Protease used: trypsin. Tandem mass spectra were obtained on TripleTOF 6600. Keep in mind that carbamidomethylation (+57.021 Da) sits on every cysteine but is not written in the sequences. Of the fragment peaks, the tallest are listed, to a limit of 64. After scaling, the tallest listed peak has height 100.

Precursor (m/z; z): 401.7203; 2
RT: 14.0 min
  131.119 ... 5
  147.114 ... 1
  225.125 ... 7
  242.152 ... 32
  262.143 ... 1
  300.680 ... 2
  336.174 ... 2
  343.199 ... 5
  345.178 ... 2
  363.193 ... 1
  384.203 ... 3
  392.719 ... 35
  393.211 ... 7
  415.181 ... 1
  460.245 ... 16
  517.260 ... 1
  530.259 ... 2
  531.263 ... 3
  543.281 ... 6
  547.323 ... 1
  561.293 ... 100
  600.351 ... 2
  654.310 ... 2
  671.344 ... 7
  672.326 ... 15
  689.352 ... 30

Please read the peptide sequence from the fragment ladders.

The precursor is at m/z 401.7203, its charge is 2+, and its neutral mass is 801.426 Da.

In the y series, reading runs from the C-terminus and begins at water plus a proton (19.018):
y1 147.114: +128.096 = K
y2 262.143: +115.029 = D
y3 363.193: +101.050 = T
y4 460.245: +97.052 = P
y5 561.293: +101.048 = T
y6 689.352: +128.059 = Q
Delta (MH+ - last y): 113.08 = L/I

b ladder as read from the N-terminus, with a proton (1.007) as the base:
b2 242.152: +241.145 = a gap (could be L/I + Q, in either order)
b3 343.199: +101.047 = T

Calculated mass 801.423 Da; matched peptide IQTPTDK. The steps do not tell L from I, so the letters chosen there are not shown by the ladders.

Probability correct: 0.99
Identified fragments: y1 147.114; b2-NH3 225.125; b2 242.152; y2 262.143; y6-H2O++ 336.174; b3 343.199; y6++ 345.178; y3 363.193; precursor-H2O++ 392.719; precursor-NH3++ 393.211; y4 460.245; y5-H2O 543.281; y5 561.293; y6-H2O 671.344; y6-NH3 672.326; y6 689.352